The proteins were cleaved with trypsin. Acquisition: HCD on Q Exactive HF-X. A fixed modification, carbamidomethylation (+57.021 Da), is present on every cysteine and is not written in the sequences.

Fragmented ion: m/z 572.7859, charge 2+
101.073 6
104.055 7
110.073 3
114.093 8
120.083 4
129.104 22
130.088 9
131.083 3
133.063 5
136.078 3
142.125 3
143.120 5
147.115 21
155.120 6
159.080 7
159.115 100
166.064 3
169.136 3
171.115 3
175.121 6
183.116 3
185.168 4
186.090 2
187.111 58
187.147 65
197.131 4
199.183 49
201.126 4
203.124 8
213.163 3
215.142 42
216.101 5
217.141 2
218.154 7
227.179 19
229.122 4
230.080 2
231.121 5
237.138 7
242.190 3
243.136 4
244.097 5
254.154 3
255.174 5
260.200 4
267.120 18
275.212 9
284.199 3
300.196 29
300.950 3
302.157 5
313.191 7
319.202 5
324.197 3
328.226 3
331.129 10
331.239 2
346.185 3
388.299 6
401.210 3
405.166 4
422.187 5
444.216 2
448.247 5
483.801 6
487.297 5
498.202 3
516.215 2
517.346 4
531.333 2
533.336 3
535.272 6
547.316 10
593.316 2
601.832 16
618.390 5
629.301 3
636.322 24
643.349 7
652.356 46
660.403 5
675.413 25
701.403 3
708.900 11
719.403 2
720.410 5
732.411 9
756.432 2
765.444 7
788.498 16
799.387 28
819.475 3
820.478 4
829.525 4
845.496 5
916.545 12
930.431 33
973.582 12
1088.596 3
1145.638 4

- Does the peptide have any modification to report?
  No.

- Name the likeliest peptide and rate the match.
  TLMYTICSR
Match probability: 99%

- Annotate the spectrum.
  * 104.055 = imm(M)
* 136.078 = imm(Y)
* 175.121 = y1
* 187.147 = a2
* 197.131 = b2-H2O
* 215.142 = b2
* 346.185 = b3
* 422.187 = y3
* 535.272 = y4
* 636.322 = y5
* 799.387 = y6
* 930.431 = y7